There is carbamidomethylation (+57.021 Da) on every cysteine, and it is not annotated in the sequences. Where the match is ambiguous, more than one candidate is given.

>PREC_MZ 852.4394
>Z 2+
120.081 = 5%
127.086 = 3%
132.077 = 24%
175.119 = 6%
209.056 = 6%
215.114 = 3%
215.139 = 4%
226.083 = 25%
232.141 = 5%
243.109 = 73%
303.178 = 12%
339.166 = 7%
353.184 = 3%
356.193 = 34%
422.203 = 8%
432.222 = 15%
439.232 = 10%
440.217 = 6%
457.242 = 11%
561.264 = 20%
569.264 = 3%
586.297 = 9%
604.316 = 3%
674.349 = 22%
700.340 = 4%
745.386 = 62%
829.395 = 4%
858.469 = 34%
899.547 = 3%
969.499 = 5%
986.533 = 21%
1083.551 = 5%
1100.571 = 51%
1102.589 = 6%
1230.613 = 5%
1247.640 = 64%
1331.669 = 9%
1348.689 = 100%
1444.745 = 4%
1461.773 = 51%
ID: NQLTFNQIALEEAGR - 99%
Molecular formula: C73H118N22O25
Error: +0.2 ppm
Share of listed intensity explained: 92%
Cleavages seen: 13 of 14
Measured neutral mass: 1702.864 Da
Peak identities: 175.119 is y1, 232.141 is y2, 303.178 is y3, 432.222 is y4, 561.264 is y5, 674.349 is y6, 745.386 is y7, 858.469 is y8, 986.533 is y9, 1100.571 is y10, 1247.640 is y11, 1348.689 is y12, 1461.773 is y13, 243.109 is b2, 356.193 is b3, 457.242 is b4, 604.316 is b5, 969.499 is y9-NH3, 1083.551 is y10-NH3, 1230.613 is y11-NH3, 1331.669 is y12-NH3, 1444.745 is y13-NH3, 226.083 is b2-NH3, 339.166 is b3-NH3, 439.232 is b4-H2O, 440.217 is b4-NH3, 586.297 is b5-H2O, 700.340 is b6-H2O, 215.114 is a2, 215.139 is int(LT), 120.081 is F immonium

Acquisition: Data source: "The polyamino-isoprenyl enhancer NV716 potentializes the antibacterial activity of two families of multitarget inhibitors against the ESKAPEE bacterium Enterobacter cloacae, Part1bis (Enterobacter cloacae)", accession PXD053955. The specimen is from Enterobacter cloacae. Experimental condition: strain: ATCC 23355; material: cell lysate; extract: streptavidin enrichment of click-labelled proteins. Digestion protease: trypsin. The mass spectrometer used for acquisition was Q Exactive Plus. The software merged each recognised isotope cluster into one peak at charge 1.